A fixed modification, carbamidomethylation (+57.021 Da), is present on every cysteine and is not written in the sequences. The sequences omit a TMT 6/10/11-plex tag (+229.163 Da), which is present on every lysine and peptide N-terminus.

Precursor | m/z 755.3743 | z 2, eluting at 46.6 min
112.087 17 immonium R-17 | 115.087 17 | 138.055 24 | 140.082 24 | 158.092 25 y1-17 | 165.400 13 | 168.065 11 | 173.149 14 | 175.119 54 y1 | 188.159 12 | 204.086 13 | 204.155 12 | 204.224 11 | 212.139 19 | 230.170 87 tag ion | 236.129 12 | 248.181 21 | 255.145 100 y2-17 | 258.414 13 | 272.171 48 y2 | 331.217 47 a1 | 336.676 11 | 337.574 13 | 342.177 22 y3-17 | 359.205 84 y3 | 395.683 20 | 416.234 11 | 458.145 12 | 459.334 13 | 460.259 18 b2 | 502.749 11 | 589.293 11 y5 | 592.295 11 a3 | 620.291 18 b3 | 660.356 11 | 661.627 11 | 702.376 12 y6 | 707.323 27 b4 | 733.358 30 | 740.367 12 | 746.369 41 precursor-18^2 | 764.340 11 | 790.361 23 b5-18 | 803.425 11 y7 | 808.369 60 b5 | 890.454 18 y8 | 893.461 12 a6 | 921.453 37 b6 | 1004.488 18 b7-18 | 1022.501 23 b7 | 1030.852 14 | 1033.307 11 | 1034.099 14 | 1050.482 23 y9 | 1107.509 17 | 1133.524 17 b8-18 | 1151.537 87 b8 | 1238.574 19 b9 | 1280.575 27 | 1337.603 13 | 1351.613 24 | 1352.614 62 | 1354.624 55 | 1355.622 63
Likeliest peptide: ETCSTLTESPR
Estimated confidence: 98%
Monoisotopic mass: 1508.7344 Da
Error: -0.2 ppm
Share of listed intensity explained: 59%
Bonds covered: 9 of 10
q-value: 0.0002
From protein: Enhancer of mRNA-decapping protein 4 (Edc4, Q3UJB9)
Position in protein: 841-851
Precursor neutral mass: 1508.734 Da

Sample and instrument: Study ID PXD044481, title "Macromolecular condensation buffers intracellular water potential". organism=Mus musculus. Sample details: material: primary lung fibroblasts; tmt channels: control, hypoosmotic, hyperosmotic, low temperature, high temperature (duplicates) mixed in one run. Protease used: trypsin. How were the spectra acquired? On Q Exactive, using HCD.